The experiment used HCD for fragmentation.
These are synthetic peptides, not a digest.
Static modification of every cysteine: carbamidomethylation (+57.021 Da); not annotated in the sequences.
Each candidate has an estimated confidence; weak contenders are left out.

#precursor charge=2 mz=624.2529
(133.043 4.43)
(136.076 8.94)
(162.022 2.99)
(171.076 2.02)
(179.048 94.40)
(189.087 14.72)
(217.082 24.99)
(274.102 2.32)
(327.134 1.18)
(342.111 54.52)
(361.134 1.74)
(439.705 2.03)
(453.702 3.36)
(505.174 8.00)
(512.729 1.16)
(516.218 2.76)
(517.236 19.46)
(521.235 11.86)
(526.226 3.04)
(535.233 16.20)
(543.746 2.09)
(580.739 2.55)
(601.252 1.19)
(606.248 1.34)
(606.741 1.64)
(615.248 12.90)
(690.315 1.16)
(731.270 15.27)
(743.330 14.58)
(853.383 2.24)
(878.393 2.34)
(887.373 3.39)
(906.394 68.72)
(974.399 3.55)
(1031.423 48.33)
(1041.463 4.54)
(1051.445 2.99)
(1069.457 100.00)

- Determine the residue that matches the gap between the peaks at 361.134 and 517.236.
  The gap comes to 156.102. The residue that fits is arginine (R), residue mass 156.101.

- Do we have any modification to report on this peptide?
  No reportable modification.

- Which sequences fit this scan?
  SEGSRPEYYC (99%)

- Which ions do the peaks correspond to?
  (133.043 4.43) immonium C(cam)
(136.076 8.94) immonium Y
(162.022 2.99) ?
(171.076 2.02) ?
(179.048 94.40) y1
(189.087 14.72) a2
(217.082 24.99) b2
(274.102 2.32) b3
(327.134 1.18) int. YY
(342.111 54.52) y2
(361.134 1.74) b4
(439.705 2.03) ?
(453.702 3.36) b8++
(505.174 8.00) y3
(512.729 1.16) ?
(516.218 2.76) y8++
(517.236 19.46) b5
(521.235 11.86) ?
(526.226 3.04) b9-H2O++
(535.233 16.20) b9++
(543.746 2.09) ?
(580.739 2.55) y9++
(601.252 1.19) ?
(606.248 1.34) ?
(606.741 1.64) ?
(615.248 12.90) precursor-H2O++
(690.315 1.16) ?
(731.270 15.27) y5
(743.330 14.58) b7
(853.383 2.24) ?
(878.393 2.34) a8
(887.373 3.39) y6
(906.394 68.72) b8
(974.399 3.55) y7
(1031.423 48.33) y8
(1041.463 4.54) a9
(1051.445 2.99) b9-H2O
(1069.457 100.00) b9

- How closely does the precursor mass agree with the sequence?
  Referenced to the computed m/z of 624.2535, the error is -1.0 ppm.

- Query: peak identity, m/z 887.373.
  It is y6 at m/z 887.373: the last 6 residues (RPEYYC), charge 1+.